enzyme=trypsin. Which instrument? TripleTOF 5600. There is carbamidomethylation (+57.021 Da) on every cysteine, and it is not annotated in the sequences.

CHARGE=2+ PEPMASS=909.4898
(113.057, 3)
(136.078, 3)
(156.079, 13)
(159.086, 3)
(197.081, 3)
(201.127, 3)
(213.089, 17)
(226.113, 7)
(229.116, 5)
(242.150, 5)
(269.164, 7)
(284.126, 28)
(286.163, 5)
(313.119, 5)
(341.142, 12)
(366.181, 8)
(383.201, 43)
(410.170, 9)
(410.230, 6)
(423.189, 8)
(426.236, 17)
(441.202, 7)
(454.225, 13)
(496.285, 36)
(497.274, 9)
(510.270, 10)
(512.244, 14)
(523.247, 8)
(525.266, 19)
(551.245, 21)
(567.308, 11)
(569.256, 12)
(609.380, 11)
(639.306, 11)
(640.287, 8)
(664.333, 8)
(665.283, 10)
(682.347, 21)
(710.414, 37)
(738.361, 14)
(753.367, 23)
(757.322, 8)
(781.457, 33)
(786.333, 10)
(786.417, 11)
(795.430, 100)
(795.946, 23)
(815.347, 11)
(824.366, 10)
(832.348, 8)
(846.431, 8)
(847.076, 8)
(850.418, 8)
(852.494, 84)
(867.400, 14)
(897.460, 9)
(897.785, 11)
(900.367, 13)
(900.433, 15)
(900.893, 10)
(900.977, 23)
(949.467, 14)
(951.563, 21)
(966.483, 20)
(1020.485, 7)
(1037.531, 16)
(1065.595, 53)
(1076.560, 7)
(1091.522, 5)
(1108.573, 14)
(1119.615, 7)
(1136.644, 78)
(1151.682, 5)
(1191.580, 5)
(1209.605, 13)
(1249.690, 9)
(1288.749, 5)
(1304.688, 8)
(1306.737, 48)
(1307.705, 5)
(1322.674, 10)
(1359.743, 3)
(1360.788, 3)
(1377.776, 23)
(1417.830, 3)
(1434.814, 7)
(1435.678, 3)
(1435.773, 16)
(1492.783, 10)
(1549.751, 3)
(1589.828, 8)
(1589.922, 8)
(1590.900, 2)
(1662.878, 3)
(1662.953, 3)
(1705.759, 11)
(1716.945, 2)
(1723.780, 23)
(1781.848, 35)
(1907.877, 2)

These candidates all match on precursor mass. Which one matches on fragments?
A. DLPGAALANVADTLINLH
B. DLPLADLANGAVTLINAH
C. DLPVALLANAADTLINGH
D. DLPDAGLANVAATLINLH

Candidate D.

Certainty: very high, 99%
Peak assignments: y16++ at 795.43, y8 at 852.49, y11 at 1136.64, y10 at 1065.60, y13 at 1306.74, y3 at 383.20, y6 at 710.41, y4 at 496.29, y7 at 781.46, precursor-NH3++ at 900.98, b8 at 753.37, y14 at 1377.78, b6-H2O at 551.25, b7 at 682.35, y9 at 951.56, b10 at 966.48, internal PDAGLA at 525.27, b11 at 1037.53, b15 at 1435.77, b12 at 1108.57, b5 at 512.24, b10-NH3 at 949.47, y1 at 156.08, b13 at 1209.61, internal PDAGL at 454.23, b6 at 569.26, internal PDAG at 341.14, y16-H2O++ at 786.42, y5 at 609.38, b14 at 1322.67, y15 at 1492.78, y3-NH3 at 366.18, b4-H2O at 423.19, b7-H2O at 664.33, b14-H2O at 1304.69, b4 at 441.20, y2 at 269.16, b11-NH3 at 1020.49, y11-NH3 at 1119.62, b2 at 229.12, internal AGL at 242.15, b12-NH3 at 1091.52, b13-H2O at 1191.58, y13-H2O at 1288.75, a2 at 201.13, b17 at 1662.88